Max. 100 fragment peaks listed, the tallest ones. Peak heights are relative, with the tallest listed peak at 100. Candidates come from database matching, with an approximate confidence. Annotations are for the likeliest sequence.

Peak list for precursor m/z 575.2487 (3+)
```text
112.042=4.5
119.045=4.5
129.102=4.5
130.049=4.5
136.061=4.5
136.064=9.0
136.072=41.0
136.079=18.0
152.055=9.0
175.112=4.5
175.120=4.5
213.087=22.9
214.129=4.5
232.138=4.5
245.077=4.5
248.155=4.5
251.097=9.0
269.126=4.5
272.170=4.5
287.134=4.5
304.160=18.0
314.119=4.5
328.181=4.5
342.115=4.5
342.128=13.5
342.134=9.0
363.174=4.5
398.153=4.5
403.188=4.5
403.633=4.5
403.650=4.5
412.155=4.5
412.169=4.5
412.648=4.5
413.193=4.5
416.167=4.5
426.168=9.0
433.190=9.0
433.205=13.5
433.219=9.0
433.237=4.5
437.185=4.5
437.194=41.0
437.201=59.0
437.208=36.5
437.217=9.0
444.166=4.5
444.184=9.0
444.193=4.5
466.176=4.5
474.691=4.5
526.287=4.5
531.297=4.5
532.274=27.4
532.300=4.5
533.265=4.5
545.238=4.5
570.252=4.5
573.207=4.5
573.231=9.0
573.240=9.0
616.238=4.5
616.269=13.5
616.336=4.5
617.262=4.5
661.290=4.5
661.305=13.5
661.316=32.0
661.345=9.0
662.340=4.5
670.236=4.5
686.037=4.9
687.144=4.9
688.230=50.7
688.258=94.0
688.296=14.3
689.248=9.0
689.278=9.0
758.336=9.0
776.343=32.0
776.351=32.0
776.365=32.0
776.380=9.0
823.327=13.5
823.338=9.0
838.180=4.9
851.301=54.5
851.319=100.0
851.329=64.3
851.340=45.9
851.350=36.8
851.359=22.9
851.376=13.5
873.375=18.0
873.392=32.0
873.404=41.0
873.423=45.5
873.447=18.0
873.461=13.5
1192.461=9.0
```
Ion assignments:
y1 175.120
y2 304.160
y3 433.205
y4 532.274
y5 661.316
y6 776.343
y7 873.392
y7++ 437.201
b2 214.129
b4 444.184
b5 573.231
b6 688.258
b7 851.319
b7++ 426.168
b8++ 474.691
b10 1192.461
y2-NH3 287.134
y6-H2O 758.336
y11-H2O++ 689.278
b6-H2O 670.236
b8-NH3++ 466.176
a7 823.327
internal PDE 342.128
Y immonium 136.079
Putative peptide: GRDDEDYPDEVEER
ID confidence: almost certain
PTMs: none
Molecular formula: C69H102N20O32
Precursor error: +15.9 ppm
Intensity explained: 35%
Cleavages seen: 11 of 13
Source protein: Histone-binding protein RBBP4-like N-terminal domain-containing protein (CHLRE_12g523200v5, A8J5R1)
Protein positions: 2-15
Observed mass: 1722.724 Da

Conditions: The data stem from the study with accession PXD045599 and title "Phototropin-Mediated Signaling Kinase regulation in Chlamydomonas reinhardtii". Sample species: Chlamydomonas reinhardtii. Digestion of the proteins employed trypsin. Instrument: TripleTOF 5600.